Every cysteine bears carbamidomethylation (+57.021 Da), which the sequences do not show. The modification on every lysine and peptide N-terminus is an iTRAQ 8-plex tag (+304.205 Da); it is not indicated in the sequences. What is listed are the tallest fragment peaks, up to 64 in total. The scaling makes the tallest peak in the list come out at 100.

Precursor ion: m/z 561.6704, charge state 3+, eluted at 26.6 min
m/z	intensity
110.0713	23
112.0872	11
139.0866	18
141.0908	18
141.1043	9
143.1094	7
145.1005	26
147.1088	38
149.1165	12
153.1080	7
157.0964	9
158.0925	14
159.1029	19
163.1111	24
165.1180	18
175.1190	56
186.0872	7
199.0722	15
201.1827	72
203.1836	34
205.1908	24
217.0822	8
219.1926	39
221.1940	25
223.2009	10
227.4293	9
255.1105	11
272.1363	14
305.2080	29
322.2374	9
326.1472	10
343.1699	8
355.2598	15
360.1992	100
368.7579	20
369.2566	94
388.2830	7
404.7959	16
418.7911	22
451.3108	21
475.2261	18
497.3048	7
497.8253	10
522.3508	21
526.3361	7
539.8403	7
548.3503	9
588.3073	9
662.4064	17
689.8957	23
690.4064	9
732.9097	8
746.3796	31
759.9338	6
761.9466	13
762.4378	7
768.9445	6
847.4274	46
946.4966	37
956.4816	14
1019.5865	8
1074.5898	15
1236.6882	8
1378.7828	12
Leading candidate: KVTGTLDANR, probability 0.99
Molecular formula: C58[13C]14H127N21[15N]2O22; Calculated mass: 1681.9936 Da; Error: -2.5 ppm; Cleavages seen: 8 of 9; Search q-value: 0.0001; Stretches of unproven order: A8-N9
Identified fragments:
  112.0872 R-NH3 immonium
  158.0925 y1-NH3
  175.1190 y1
  272.1363 y2-NH3
  343.1699 y3-NH3
  360.1992 y3
  369.2566 b1++
  418.7911 b2++
  475.2261 y4
  497.8253 b4++
  539.8403 b5-NH3++
  548.3503 b5++
  588.3073 y5
  662.4064 b7++
  746.3796 y7
  847.4274 y8
  946.4966 y9

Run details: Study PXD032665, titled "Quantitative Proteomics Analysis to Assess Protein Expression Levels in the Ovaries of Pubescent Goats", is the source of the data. The analysed material came from Capra hircus. Cleaved with trypsin. Tandem mass spectra were obtained on Q Exactive HF.